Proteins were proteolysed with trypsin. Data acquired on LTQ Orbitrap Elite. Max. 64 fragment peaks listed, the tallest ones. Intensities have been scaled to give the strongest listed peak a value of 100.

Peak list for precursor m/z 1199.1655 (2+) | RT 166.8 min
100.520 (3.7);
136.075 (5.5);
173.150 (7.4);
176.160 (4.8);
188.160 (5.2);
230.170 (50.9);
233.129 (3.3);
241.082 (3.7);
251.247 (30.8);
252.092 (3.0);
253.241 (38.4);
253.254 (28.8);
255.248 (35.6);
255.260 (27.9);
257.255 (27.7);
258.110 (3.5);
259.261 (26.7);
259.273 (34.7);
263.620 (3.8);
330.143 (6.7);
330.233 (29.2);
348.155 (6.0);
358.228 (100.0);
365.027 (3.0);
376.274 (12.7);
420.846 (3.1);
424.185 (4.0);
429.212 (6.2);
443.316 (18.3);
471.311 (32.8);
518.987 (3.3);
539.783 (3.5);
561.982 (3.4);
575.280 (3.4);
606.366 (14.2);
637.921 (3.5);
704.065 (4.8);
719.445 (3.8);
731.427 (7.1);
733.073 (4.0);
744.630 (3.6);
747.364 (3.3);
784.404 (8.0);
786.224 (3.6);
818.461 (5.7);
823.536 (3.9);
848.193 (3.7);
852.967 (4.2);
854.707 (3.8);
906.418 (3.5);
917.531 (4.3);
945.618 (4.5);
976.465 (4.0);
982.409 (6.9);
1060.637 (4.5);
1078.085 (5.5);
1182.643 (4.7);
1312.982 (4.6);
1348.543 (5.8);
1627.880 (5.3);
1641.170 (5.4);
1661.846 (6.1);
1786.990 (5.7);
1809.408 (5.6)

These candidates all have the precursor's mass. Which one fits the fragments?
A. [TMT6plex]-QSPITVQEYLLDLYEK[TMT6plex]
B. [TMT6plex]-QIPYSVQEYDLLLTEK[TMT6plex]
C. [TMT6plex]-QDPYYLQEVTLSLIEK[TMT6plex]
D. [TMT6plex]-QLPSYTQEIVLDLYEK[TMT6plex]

Select B ([TMT6plex]-QIPYSVQEYDLLLTEK[TMT6plex]). Ion types: b and y; matched: 2 for A, 10 for B, 2 for C and 4 for D.

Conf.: confident
What each peak is:
* 358.228 = b1
* 230.170 = tag ion
* 471.311 = b2
* 330.233 = a1
* 443.316 = a2
* 606.366 = y3
* 376.274 = y1
* 731.427 = b4
* 330.143 = internal PYS-H2O
* 1661.846 = b12-NH3
* 348.155 = internal PYS
* 818.461 = b5
* 136.075 = imm. Y
* 1060.637 = y7
* 945.618 = y6
* 917.531 = b6
* 719.445 = y4
* 575.280 = internal PYSVQ